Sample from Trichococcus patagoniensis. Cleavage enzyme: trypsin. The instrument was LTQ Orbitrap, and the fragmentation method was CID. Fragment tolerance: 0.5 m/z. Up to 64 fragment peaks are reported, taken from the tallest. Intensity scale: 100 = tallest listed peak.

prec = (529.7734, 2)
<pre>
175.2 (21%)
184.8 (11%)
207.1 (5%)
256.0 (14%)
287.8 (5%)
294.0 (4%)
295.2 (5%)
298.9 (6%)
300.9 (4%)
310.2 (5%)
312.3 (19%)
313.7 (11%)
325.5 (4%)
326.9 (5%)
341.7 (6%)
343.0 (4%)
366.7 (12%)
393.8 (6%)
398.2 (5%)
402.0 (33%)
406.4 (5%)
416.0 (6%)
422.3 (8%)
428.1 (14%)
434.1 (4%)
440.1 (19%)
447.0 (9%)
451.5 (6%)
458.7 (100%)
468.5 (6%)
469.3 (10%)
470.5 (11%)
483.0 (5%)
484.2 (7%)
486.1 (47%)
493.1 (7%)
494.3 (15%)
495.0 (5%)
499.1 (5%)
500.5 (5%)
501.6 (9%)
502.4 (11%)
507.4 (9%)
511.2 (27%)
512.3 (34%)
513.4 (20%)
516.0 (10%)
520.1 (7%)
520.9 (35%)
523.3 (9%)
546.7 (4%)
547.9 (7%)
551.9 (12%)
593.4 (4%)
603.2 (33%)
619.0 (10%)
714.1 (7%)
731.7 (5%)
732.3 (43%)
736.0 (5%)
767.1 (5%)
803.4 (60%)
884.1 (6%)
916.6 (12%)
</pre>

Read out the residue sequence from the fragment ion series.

Neutral precursor mass: 1057.532 Da, from m/z 529.7734 at charge 2+.

y series read C-terminus first; origin at water plus a proton (19.018):
y1 175.2: +156.2 = R
y2 312.3: +137.1 = H
y3 440.1: +127.8 = K/Q
y4 603.2: +163.1 = Y
y5 732.3: +129.1 = E
y6 803.4: +71.1 = A
y7 916.6: +113.2 = L/I
The whole peptide (MH+) lies 141.9 above the last y ion, matching maybe A + A

Together the steps give {141.9}LAEY(K/Q)HR, with each open stretch written as its mass. L stands for leucine or isoleucine, which have the same mass.

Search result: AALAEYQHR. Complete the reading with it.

The gap of 141.9 is AA, calculated 142.074.
The whole peptide comes to 1057.530 Da, against 1057.532 measured.

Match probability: 99%
Peak labels: 175.2 (y1), 312.3 (y2), 440.1 (y3), 603.2 (y4), 732.3 (y5), 366.7 (y5++), 803.4 (y6), 402.0 (y6++), 916.6 (y7), 458.7 (y7++), 494.3 (y8++), 256.0 (b3), 295.2 (y2-NH3), 422.3 (y3-H2O), 520.9 (prec-H2O++)